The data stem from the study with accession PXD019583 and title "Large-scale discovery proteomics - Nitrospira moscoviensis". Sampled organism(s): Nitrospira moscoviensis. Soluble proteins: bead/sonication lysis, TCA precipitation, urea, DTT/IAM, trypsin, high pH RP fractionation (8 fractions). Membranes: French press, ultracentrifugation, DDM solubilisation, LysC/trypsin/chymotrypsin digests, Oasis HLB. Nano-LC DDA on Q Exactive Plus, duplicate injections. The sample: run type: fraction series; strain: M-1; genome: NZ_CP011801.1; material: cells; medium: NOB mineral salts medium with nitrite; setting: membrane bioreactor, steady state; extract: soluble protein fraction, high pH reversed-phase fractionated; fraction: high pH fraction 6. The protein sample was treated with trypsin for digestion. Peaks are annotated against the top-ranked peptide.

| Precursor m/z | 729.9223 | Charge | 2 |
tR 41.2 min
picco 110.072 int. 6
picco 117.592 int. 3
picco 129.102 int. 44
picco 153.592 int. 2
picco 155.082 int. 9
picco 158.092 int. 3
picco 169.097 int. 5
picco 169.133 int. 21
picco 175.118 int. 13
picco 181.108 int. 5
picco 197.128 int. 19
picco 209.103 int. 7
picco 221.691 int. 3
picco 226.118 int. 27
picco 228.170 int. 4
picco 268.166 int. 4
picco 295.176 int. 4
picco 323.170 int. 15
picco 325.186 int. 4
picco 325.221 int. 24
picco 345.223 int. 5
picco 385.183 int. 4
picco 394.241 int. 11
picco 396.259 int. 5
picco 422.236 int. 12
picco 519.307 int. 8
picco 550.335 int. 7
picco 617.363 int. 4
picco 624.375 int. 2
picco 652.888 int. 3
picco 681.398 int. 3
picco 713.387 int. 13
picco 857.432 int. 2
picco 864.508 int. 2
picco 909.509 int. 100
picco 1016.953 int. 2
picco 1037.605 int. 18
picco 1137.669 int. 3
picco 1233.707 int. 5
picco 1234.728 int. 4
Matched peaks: 175.118 is y1 +R | 345.223 is y3 +AV | 713.387 is y7 | 909.509 is y9 +PV | 1037.605 is y10 +K | 519.307 is y10^2+ | 1233.707 is y12 +PV | 617.363 is y12^2+ | 652.888 is y13^2+ +A | 681.398 is y14^2+ +G | 155.082 is b2 +PG | 226.118 is b3 +A | 323.170 is b4 +P | 422.236 is b5 +V | 550.335 is b6 +K | 158.092 is y1-17 | 295.176 is a4 | 394.241 is a5 | 169.097 is int AP | 169.133 is int PV-28 | 197.128 is int PV | 228.170 is int VK | 268.166 is int APV | 325.186 is int GAPV | 325.221 is int PVK | 396.259 is int APVK
Best hit: PGAPVKPVPAAEAVR
Est. probability: 0.99
PTMs: none | Theoretical neutral mass: 1457.8354 Da | Precursor mass error: -3.7 ppm | Backbone bonds with an ion: 9 of 14 | Organism: Nitrospira moscoviensis | Neutral mass: 1457.830 Da | Residues whose order the peaks leave open: P7-V8, P9-E12, A13-V14